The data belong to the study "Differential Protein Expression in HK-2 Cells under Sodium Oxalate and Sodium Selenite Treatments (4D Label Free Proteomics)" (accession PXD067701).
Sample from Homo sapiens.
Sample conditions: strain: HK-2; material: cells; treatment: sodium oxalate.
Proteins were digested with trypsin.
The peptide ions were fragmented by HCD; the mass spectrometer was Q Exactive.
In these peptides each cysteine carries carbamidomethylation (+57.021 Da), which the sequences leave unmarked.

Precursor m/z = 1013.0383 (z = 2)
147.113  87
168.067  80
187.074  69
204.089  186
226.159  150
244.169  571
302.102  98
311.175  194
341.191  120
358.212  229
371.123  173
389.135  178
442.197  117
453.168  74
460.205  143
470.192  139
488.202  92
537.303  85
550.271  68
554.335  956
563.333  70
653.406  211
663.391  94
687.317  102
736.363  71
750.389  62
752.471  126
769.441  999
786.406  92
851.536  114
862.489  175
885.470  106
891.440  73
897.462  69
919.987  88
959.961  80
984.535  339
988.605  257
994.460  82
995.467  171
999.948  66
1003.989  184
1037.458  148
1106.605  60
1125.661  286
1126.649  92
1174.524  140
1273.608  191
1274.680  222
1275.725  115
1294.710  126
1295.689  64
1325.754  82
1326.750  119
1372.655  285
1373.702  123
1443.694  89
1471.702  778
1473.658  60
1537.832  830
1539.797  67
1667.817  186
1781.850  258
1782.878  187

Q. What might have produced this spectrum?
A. GEDSVPDTVHHVVVPVNPK (confidence 0.99)

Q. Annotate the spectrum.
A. y1 +K 147.113; y2 +P 244.169; y3 +N 358.212; y5 +PV 554.335; y6 +V 653.406; y7 +V 752.471; y8 +V 851.536; y9 +H 988.605; y10 +H 1125.661; y10++ 563.333; y12 +TV 1325.754; y12++ 663.391; y14 +PD 1537.832; y14++ 769.441; y16++ +SV 862.489; y17++ +D 919.987; y18++ +E 984.535; b2 +GE 187.074; b3 +D 302.102; b4 +S 389.135; b5 +V 488.202; b10 1037.458; b11 +H 1174.524; b12 +V 1273.608; b13 +V 1372.655; b14 +V 1471.702; b14++ 736.363; b16 +PV 1667.817; b17 +N 1781.850; b17++ 891.440; y5-NH3 537.303; b4-H2O 371.123; b5-H2O 470.192; a5 460.205; int PVN 311.175; y12 isotope 1326.750

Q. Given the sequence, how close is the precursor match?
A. Compared with the calculated m/z (1013.0236), the error amounts to +14.5 ppm.

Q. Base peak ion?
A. At m/z 769.441 the ion is y14++, which denotes the last 14 residues (PDTVHHVVVPVNPK), charge 2+.

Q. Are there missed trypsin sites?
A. It has none.